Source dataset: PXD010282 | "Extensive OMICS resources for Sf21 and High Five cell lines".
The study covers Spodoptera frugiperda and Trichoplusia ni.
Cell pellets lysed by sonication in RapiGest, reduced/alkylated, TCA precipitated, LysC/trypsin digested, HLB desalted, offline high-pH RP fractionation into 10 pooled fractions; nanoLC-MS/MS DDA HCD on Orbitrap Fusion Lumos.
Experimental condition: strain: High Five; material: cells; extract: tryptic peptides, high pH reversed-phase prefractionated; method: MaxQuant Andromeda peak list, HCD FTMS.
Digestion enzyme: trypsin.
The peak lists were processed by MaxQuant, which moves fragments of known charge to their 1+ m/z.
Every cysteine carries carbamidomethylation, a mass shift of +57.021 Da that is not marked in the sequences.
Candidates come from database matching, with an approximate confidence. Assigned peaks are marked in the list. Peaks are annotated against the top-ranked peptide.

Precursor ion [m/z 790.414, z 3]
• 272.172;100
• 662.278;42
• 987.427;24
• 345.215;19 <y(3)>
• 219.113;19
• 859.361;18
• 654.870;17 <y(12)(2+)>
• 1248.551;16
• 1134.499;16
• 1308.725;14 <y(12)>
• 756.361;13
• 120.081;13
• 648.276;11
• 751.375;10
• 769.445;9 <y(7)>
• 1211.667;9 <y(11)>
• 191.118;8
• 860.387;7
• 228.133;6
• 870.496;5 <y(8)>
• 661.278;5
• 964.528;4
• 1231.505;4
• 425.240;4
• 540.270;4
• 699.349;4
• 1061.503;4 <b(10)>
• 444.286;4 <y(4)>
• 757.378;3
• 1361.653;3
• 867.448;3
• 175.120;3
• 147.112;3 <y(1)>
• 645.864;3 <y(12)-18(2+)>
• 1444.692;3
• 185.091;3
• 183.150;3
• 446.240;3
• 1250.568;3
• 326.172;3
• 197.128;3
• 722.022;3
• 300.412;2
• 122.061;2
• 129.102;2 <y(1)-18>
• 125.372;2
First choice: VSETSTTLNQPPIMTPVEVPTK
Estimated probability: 0.90
Lower-ranked matches: n/a
Elemental formula: C103H173N25O36S
Theoretical neutral mass: 2368.2196 Da
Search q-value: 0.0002
Protein match: Uncharacterized protein LOC113503390 (LOC113503390, A0A7E5WL96)
Location: 1900-1921
Measured neutral mass: 2368.220 Da
Stretches of unproven order: V1-Q10, P12-M14, P16-E18, P20-T21